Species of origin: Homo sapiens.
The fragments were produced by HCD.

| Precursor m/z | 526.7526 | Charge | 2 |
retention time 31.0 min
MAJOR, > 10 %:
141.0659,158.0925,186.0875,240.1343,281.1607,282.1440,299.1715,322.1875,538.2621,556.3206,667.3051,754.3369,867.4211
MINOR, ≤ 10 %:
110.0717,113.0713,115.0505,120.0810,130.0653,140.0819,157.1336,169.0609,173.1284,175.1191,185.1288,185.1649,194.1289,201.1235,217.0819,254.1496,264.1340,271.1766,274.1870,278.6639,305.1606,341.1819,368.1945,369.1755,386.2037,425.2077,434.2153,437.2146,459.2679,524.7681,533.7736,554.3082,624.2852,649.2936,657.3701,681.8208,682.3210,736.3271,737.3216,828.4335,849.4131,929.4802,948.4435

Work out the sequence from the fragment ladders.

The precursor is at m/z 526.7526, its charge is 2+, and its neutral mass is 1051.491 Da.

y series from the C-terminal end, starting value H2O + H+ (19.018):
y1 175.1191: +156.1013 = R
y2 322.1875: +147.0684 = F
y3 437.2146: +115.0271 = D
y4 538.2621: +101.0475 = T
y5 667.3051: +129.0430 = E
y6 754.3369: +87.0318 = S
y7 867.4211: +113.0842 = L/I
Spacing between the final y ion and MH+: 185.08 = a mass that would fit A + N, or G + Q

Take a proton (1.007) as the start and read the b series from the N-terminus:
b2 186.0875: +185.0802 = a mass that would fit A + N, or G + Q
b3 299.1715: +113.0840 = L/I
b4 386.2037: +87.0322 = S

Sequence with mass gaps: {185.0802}LSETDFR. Each L may be isoleucine.

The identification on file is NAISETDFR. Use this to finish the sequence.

The gap of 185.0802 is NA, calculated 185.080.
Total: 1051.493 Da calculated, 1051.491 Da from the precursor.

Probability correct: 0.99
Fragment assignments: 175.1191 = y1, 322.1875 = y2, 437.2146 = y3, 538.2621 = y4, 667.3051 = y5, 754.3369 = y6, 867.4211 = y7, 434.2153 = y7^2, 186.0875 = b2, 299.1715 = b3, 386.2037 = b4, 305.1606 = y2-17, 649.2936 = y5-18, 736.3271 = y6-18, 849.4131 = y7-18, 425.2077 = y7-18^2, 169.0609 = b2-17, 281.1607 = b3-18, 282.1440 = b3-17, 368.1945 = b4-18, 369.1755 = b4-17, 158.0925 = a2, 271.1766 = a3, 157.1336 = internal-AI-28, 173.1284 = internal-IS-28, 185.1288 = internal-AI, 201.1235 = internal-IS, 217.0819 = internal-SE, 120.0810 = imm. F